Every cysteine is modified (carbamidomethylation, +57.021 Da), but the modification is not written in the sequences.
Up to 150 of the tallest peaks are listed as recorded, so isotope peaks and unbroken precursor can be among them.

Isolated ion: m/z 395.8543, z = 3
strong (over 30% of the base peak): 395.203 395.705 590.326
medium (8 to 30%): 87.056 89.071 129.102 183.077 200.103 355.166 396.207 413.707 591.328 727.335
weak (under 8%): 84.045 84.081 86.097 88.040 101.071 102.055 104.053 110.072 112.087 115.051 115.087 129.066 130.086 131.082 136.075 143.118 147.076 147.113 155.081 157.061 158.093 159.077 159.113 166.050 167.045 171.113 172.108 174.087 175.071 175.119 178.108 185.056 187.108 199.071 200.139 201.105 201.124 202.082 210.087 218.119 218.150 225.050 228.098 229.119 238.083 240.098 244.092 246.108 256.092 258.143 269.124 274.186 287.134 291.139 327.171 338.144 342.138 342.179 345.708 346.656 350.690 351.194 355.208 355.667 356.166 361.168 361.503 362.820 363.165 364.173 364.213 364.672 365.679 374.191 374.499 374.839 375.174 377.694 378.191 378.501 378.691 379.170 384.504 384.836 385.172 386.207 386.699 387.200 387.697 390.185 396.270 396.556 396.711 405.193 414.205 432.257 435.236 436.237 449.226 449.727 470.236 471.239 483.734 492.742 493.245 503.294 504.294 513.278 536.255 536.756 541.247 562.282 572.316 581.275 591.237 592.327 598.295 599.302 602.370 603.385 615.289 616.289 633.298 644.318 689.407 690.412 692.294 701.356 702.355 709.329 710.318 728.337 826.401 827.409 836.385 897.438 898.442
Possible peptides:
- NSSAVEQDHAK, 0.99
Modified residues: none | Chemical formula: C47H76N16O20 | Monoisotopic mass: 1184.5422 Da | Cleavages seen: 10 of 10 | Protein: CDKN2A-interacting protein (CDKN2AIP, Q9NXV6) | Protein positions: 150-160 | Protein's organism: Homo sapiens
Interpreted peaks:
m/z 84.045: imm E-H2O
m/z 84.081: imm K-NH3
m/z 87.056: a1
m/z 88.040: imm D
m/z 101.071: imm Q
m/z 102.055: imm E
m/z 110.072: imm H
m/z 129.102: y1-H2O
m/z 130.086: y1-NH3
m/z 147.113: y1
m/z 174.087: a2
m/z 178.108: y3++
m/z 185.056: b2-NH3
m/z 200.139: y2-H2O
m/z 201.124: y2-NH3
m/z 202.082: b2
m/z 218.150: y2
m/z 228.098: int SSA-H2O
m/z 246.108: int SSA
m/z 258.143: int SAV
m/z 291.139: y5-NH3++
m/z 342.138: b4-H2O
m/z 355.166: y6-H2O++
m/z 355.208: y3
m/z 355.667: y6-H2O++ M+1
m/z 356.166: y6-H2O++ M+2
m/z 364.173: y6++
m/z 364.672: y6++ M+1
m/z 405.193: y7-NH3++
m/z 413.707: y7++
m/z 414.205: y7++ M+1
m/z 449.226: y8++
m/z 449.727: y8++ M+1
m/z 470.236: y4
m/z 471.239: y4 M+1
m/z 483.734: y9-H2O++
m/z 492.742: y9++
m/z 493.245: y9++ M+1
m/z 536.255: y10++
m/z 536.756: y10++ M+1
m/z 581.275: y5-NH3
m/z 598.295: y5
m/z 599.302: y5 M+1
m/z 709.329: y6-H2O
m/z 710.318: y6-NH3
m/z 727.335: y6
m/z 728.337: y6 M+1
m/z 826.401: y7
m/z 827.409: y7 M+1
m/z 897.438: y8
m/z 898.442: y8 M+1

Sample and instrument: Biological source: Homo sapiens. The sample: material: glioblastoma cell line cells. Fragmentation method: HCD.